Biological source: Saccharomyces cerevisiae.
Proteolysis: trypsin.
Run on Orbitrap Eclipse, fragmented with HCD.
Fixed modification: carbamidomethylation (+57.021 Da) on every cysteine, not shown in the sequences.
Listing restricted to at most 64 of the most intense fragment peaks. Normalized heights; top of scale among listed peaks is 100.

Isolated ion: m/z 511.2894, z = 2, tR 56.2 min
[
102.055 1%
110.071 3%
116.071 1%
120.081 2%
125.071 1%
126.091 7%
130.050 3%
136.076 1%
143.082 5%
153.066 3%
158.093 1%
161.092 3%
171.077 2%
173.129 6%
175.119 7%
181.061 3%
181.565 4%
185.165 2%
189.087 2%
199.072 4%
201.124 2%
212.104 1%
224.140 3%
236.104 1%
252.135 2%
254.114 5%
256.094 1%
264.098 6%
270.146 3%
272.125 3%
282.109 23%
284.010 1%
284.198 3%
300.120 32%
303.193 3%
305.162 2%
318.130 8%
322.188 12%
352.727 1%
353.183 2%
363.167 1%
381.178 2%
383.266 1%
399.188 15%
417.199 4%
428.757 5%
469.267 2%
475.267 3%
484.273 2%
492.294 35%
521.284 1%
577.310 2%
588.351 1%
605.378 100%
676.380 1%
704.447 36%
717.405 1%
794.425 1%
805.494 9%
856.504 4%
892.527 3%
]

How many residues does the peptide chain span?
8 residues long.

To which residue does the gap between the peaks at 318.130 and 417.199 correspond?
A residue mass of 99.068, that of valine (V), matches the observed gap of 99.069.

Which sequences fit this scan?
(ac)-SSTVIK(ac)FR
Posterior probability: 99%

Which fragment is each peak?
102.06: a1; 120.08: immonium F; 126.09: immonium K(ac)-NH3; 130.05: b1; 158.09: y1-NH3; 173.13: internal TV-CO; 175.12: y1; 189.09: a2; 199.07: b2-H2O; 201.12: internal TV; 284.20: internal IK(ac); 300.12: b3-H2O; 303.19: y4²⁺; 305.16: y2-NH3; 318.13: b3; 322.19: y2; 352.73: y5²⁺; 383.27: internal VIK(ac); 399.19: b4-H2O; 417.20: b4; 475.27: y3-NH3; 492.29: y3; 588.35: y4-NH3; 605.38: y4; 704.45: y5; 805.49: y6; 892.53: y7

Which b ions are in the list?
b1, b3 and b4.

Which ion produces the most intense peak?
Ion y4 is the peak at m/z 605.378: the last 4 residues (IKFR), charge 1+.